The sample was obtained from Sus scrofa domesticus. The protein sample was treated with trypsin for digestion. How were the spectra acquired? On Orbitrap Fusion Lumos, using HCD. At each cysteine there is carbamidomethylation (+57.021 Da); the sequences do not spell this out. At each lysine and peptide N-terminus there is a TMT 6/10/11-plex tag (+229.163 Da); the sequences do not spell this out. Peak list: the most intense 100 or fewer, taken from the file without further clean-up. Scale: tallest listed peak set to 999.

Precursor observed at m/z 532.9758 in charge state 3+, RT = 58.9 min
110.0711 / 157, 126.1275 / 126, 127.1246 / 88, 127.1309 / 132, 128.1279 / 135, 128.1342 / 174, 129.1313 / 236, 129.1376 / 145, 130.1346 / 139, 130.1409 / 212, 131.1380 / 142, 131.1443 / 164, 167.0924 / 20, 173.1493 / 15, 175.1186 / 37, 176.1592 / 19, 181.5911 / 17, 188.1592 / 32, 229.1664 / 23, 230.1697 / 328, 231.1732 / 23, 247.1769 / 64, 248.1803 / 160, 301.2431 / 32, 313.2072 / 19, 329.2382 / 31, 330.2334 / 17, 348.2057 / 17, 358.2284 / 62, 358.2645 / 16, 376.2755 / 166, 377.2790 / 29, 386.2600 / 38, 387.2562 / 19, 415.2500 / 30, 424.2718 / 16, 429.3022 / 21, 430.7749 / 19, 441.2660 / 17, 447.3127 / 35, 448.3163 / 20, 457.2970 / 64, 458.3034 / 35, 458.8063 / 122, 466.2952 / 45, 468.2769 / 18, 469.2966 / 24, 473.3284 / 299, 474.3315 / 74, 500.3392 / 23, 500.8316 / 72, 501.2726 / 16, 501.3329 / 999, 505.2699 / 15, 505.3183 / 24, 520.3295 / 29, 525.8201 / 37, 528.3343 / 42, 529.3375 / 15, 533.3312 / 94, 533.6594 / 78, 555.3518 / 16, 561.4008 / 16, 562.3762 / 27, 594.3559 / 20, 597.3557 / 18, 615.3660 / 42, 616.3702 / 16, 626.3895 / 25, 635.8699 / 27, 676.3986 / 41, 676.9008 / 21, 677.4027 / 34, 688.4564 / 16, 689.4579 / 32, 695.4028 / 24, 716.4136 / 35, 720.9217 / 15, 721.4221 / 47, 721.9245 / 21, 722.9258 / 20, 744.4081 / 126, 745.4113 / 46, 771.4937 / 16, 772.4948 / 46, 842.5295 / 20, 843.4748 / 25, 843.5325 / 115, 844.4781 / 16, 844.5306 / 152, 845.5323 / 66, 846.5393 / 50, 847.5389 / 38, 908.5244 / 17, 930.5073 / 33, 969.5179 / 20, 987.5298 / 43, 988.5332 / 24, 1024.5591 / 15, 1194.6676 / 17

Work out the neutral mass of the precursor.
1595.906 Da, which is the difference m/z − 1.00728 multiplied by 3.

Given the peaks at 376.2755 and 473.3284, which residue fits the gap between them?
A difference of 97.0529 is observed; it matches proline (P), residue mass 97.0528.

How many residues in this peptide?
11 amino acid residues.

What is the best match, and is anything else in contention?
QGLSEVSGHPK 0.99

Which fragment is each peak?
ion	m/z
Imm-H	110.0711
reporter ion	126.1275
reporter ion	127.1246
reporter ion	127.1309
reporter ion	128.1279
reporter ion	128.1342
reporter ion	129.1313
reporter ion	129.1376
reporter ion	130.1346
reporter ion	130.1409
reporter ion	131.1380
reporter ion	131.1443
cleaved tag	230.1697
cleaved tag isotope	231.1732
a1	330.2334
b1	358.2284
y1-H2O	358.2645
y1	376.2755
y1 isotope	377.2790
a2	387.2562
b2	415.2500
y2	473.3284
y2 isotope	474.3315
a3	500.3392
b3	528.3343
b3 isotope	529.3375
b4-H2O	597.3557
b4	615.3660
b4 isotope	616.3702
a5	716.4136
b5	744.4081
b5 isotope	745.4113
b6	843.4748
b6 isotope	844.4781
b7	930.5073
b8-H2O	969.5179
b8	987.5298
b8 isotope	988.5332